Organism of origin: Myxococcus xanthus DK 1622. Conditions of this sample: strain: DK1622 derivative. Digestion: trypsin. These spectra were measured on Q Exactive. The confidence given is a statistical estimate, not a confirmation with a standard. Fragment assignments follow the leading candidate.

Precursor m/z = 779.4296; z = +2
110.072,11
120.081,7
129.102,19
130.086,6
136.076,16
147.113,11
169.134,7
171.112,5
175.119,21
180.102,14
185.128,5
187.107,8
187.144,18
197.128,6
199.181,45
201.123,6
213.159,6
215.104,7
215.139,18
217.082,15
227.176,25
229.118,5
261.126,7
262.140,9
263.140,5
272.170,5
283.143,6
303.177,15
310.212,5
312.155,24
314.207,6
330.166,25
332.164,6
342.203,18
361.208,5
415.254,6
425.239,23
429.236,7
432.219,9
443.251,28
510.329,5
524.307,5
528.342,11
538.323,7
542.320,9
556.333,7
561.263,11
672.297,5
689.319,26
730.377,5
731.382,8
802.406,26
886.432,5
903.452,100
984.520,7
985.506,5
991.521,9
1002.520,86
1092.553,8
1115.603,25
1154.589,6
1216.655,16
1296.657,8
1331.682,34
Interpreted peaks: 175.119 (y1), 187.144 (int TL-28), 197.128 (int TL-18), 199.181 (a2), 201.123 (int VT), 213.159 (int LV), 215.139 (int TL), 217.082 (int DT), 227.176 (b2), 229.118 (int LD), 303.177 (y2), 312.155 (int LDT-18), 314.207 (a3), 330.166 (int LDT), 342.203 (b3), 415.254 (a4), 425.239 (b4-18), 429.236 (int DTLV), 432.219 (y3), 443.251 (b4), 528.342 (a5), 538.323 (b5-18), 556.333 (b5), 561.263 (y4), 672.297 (y5-17), 689.319 (y5), 802.406 (y6), 886.432 (y7-17), 903.452 (y7), 1002.520 (y8), 1115.603 (y9), 1216.655 (y10), 1331.682 (y11)
Suggested sequence: LLDTLVTLQEEQR [99%]
Modifications: none; Protein match: Uncharacterized protein (MXAN_4968, Q1D2J9); Protein positions: 211-223; Taxon: Myxococcus xanthus; Observed mass: 1556.845 Da; Order not fixed by the main ion series: none